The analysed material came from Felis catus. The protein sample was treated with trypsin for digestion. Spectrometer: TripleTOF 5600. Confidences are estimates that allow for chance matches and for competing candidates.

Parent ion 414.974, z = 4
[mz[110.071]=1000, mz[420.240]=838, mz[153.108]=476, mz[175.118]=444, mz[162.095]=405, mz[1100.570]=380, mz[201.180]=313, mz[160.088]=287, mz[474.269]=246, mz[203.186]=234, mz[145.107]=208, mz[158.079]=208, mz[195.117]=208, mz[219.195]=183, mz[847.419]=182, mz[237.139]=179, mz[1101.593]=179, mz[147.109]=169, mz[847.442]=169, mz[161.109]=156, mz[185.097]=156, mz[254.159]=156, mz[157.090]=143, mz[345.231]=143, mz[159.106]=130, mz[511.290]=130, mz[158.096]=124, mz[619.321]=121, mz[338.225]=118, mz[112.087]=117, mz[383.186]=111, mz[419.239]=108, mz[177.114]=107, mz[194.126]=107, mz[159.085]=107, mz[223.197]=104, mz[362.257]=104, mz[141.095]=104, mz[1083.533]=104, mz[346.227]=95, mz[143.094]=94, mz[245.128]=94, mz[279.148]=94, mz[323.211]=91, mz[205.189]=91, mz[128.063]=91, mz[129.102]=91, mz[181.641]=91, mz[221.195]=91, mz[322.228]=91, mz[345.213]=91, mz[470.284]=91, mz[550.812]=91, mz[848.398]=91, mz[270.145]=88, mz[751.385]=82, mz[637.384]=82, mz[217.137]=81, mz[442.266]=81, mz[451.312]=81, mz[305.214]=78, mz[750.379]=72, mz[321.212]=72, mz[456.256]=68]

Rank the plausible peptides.
(itraq8)-DHPRPFEEGLR
Assignment confidence: secure

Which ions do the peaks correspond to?
110.071 imm. H
112.087 imm. R-NH3
175.118 y(1)
270.145 b(2)-H2O 2+
279.148 b(2) 2+
305.214 tag ion
345.231 y(3)
420.240 b(1)
456.256 y(4)-H2O
474.269 y(4)
619.321 y(10) 2+
750.379 y(6)
847.442 y(7)
1100.570 y(9)

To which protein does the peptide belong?
Peroxisomal targeting signal 1 receptor (PEX5, A0ABI7YWV8), residues 335 to 345.

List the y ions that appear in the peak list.
y1, y3, y4, y6, y7, y9 and y10.

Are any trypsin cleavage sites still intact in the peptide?
No, none.

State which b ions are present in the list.
b1 and b2.